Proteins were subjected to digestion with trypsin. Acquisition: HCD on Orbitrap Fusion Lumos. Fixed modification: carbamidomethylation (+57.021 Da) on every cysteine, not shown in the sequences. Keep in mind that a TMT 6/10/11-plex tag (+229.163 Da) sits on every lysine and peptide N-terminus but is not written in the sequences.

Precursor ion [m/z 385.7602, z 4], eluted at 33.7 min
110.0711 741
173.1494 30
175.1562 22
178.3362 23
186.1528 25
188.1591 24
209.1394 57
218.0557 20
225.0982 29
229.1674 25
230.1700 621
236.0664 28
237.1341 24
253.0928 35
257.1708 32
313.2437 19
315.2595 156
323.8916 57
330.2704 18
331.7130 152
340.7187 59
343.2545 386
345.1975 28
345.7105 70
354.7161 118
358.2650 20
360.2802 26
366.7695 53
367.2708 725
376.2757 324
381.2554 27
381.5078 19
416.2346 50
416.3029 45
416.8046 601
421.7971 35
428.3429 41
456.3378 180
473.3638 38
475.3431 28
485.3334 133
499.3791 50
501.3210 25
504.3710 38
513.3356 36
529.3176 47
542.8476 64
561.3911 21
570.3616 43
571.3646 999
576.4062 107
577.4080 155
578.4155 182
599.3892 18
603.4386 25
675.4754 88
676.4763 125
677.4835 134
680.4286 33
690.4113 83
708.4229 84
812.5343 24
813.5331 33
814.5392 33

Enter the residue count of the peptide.
Residue count: 7.

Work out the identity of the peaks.
110.0711 = immonium H | 209.1394 = HV-CO internal | 225.0982 = DH-CO internal | 230.1700 = cleaved tag | 237.1341 = HV internal | 253.0928 = DH internal | 315.2595 = a1 | 323.8916 = y4³⁺ | 343.2545 = b1 | 345.7105 = b4-H2O²⁺ | 354.7161 = b4²⁺ | 358.2650 = y1-H2O | 367.2708 = y2²⁺ | 376.2757 = y1 | 381.2554 = parent-H2O⁴⁺ | 381.5078 = parent-NH3⁴⁺ | 416.8046 = y3²⁺ | 428.3429 = a2 | 456.3378 = b2 | 485.3334 = y4²⁺ | 542.8476 = y5²⁺ | 571.3646 = b3 | 599.3892 = y6²⁺ | 680.4286 = a4 | 690.4113 = b4-H2O | 708.4229 = b4

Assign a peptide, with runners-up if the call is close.
LIDHVKK - 99%